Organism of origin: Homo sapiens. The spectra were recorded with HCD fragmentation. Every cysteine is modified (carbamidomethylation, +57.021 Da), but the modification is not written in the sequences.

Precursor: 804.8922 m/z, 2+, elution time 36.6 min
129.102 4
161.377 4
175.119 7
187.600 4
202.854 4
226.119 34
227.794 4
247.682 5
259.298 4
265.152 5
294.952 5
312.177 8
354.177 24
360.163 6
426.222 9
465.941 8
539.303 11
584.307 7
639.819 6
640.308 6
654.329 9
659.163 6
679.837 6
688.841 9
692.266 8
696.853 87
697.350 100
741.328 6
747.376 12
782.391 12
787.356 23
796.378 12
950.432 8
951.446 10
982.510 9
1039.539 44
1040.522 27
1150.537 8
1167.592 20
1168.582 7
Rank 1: DTPQQGSIQDINHR
Chance of being right: 99%
PTMs: none; Molecular formula: C65H105N23O25; Theoretical neutral mass: 1607.7652 Da; Precursor mass error: +2.9 ppm; Intensity explained: 70%; From protein: Interleukin-36 alpha (IL36A, Q9UHA7); Location: 8-21; Measured neutral mass: 1607.770 Da; Order not fixed by the main ion series: P3-Q4, S7-I8
Fragment matches: y1 (175.119), internal PQ (226.119), y2 (312.177), internal PQQ (354.177), y3 (426.222), y4 (539.303), y10 2+ (584.307), y11-NH3 2+ (639.819), y5 (654.329), y12 2+ (696.853), y12 2+ 13C (697.350), y13 2+ (747.376), y6 (782.391), precursor-NH3 2+ (796.378), y8 (982.510), y9 (1039.539), y10 (1167.592)